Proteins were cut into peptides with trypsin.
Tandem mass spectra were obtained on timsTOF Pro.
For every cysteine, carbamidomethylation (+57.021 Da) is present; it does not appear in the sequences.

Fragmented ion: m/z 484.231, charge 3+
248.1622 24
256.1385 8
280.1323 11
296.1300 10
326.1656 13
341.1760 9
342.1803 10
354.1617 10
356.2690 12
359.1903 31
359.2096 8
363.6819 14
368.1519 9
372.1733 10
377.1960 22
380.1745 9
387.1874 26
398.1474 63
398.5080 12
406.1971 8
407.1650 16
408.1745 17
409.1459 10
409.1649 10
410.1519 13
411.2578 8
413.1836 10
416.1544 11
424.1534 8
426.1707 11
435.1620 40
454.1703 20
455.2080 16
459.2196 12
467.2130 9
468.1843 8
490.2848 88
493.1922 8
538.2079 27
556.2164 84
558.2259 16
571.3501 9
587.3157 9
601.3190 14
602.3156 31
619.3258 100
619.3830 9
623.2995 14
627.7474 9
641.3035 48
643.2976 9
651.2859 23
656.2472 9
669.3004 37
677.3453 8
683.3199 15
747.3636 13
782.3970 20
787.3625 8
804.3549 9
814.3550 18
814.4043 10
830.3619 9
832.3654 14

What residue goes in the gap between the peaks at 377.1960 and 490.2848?
Gap: 113.0888 | Match: leucine or isoleucine (L/I) | Residue mass: 113.0841

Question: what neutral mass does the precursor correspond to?
1449.671 Da = 3 × (m/z − 1.00728).

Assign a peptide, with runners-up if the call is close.
MEHTGLYELETK (99%)

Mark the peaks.
619.3258 (y5); 490.2848 (y4); 556.2164 (b5); 398.1474 (b3); 641.3035 (a6); 669.3004 (b6); 359.1903 (y3-H2O); 538.2079 (b5-H2O); 248.1622 (y2); 651.2859 (b6-H2O); 377.1960 (y3); 782.3970 (y6); 814.3550 (b7-H2O); 601.3190 (y5-H2O); 832.3654 (b7); 354.1617 (int. ELE-H2O); 372.1733 (int. ELE); 406.1971 (int. LYE)

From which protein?
Uncharacterized protein LOC113039295 isoform X1 (LOC113039295, A0A6P6J050, Carassius auratus), residues 101 to 112; number of other genes with the same peptide: 1.

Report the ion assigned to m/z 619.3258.
Ion y5 is the peak at m/z 619.3258: the last 5 residues (ELETK), charge 1+.

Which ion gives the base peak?
The peak at m/z 619.3258 comes from y5, that is, the last 5 residues (ELETK), charge 1+.